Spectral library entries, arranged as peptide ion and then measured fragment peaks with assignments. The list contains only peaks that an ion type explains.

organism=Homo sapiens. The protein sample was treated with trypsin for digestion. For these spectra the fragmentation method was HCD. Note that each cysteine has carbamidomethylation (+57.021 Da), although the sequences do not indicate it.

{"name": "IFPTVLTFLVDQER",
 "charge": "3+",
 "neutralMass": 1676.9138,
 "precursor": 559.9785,
 "peaks": [[120.08, 100, "Imm-F"], [646.32, 37, "y5"], [547.25, 33, "y4"], [233.17, 32, "a2"], [175.12, 28, "y1"], [432.22, 25, "y3"], [759.40, 17, "y6"], [181.10, 15, "int PT-H2O"], [298.18, 15, "int PTV"], [280.17, 13, "int PTV-H2O"], [1007.52, 11, "y8"], [906.47, 11, "y7"], [201.12, 10, "int TV"], [215.14, 6, "int LT"], [171.11, 6, "int PT-CO"], [199.11, 6, "int PT"], [158.09, 6, "y1-NH3"], [197.13, 6, "int LT-H2O"], [173.13, 5, "int TV-CO"], [411.26, 5, "int PTVL"], [261.16, 4, "b2"], [185.16, 4, "int VL-CO"], [1219.68, 4, "y10"], [754.46, 4, "b7-H2O"], [102.06, 4, "Imm-E"], [558.33, 3, "b5"], [213.16, 3, "int VL"], [101.07, 3, "Imm-Q"]]}
Conf.: firm, 99%